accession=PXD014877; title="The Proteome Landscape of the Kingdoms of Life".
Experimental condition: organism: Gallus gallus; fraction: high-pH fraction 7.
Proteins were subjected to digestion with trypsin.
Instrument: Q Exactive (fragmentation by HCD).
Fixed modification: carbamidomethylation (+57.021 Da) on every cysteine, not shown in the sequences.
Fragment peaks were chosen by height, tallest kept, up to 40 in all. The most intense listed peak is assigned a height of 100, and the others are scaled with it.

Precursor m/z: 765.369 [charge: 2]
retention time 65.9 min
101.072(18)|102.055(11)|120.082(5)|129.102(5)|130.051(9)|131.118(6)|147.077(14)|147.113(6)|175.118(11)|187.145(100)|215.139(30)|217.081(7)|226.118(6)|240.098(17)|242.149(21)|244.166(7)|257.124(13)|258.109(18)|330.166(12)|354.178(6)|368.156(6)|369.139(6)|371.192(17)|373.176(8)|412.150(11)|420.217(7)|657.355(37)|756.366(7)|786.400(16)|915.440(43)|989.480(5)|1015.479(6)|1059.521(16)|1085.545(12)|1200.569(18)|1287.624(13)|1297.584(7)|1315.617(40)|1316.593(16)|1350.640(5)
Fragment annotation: immonium E = 102.055; y1-H2O = 129.102; y1 = 147.113; a2 = 187.145; b2 = 215.139; y2 = 244.166; b3 = 330.166; y6 = 657.355; parent-H2O²⁺ = 756.366; y7 = 786.400; y8 = 915.440; y10 = 1085.545; y11 = 1200.569; y12-H2O = 1297.584
Call: TIDDGIEEPTNTPK
Certainty: 99%
PTMs: none
Theoretical neutral mass: 1528.7257 Da
Matched intensity: 50%
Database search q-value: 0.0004
From protein: E3 ubiquitin-protein ligase UHRF (UHRF2, A0A8V0YBF6)
Protein's organism: Gallus gallus
Precursor neutral mass: 1528.723 Da
Order taken from the database: T1-I2, G5-I6, P9-T12